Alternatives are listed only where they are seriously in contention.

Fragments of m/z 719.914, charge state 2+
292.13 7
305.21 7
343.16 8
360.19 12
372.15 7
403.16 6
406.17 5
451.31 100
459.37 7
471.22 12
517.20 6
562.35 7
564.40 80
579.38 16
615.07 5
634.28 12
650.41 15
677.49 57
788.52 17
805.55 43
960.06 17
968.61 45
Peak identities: y2 +LK(tmtpro) = 564.40, y3 +L = 677.49, y4 +Q = 805.55, y5 +Y = 968.61, b3 +VEN = 343.16, b4 +Q = 471.22, b5 +Y = 634.28, y4-NH3 = 788.52, int QY = 292.13, int ENQ = 372.15, int NQY = 406.17, cleaved tag = 305.21
Candidate: VENQYQLLK(tmtpro) (confident, 99%)
Modified residues: a TMTpro tag on K9
Molecular formula: C59[13C]7H108N14[15N]2O19
Monoisotopic mass: 1437.8152 Da
Explained intensity: 61%
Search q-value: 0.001
Taxon: Homo sapiens
Observed mass: 1437.813 Da

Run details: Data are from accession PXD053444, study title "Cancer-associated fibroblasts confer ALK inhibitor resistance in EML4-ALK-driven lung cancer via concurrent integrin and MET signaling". Source species: Homo sapiens. Sample conditions: run type: fraction series; extract: whole proteome (no phospho-enrichment); tmt channels: vehicle (DMSO) or ALK inhibitor (AL1), monoculture or coculture with fibroblasts, 4 replicates each; fraction: 10. enzyme=trypsin. Instrument | Q Exactive.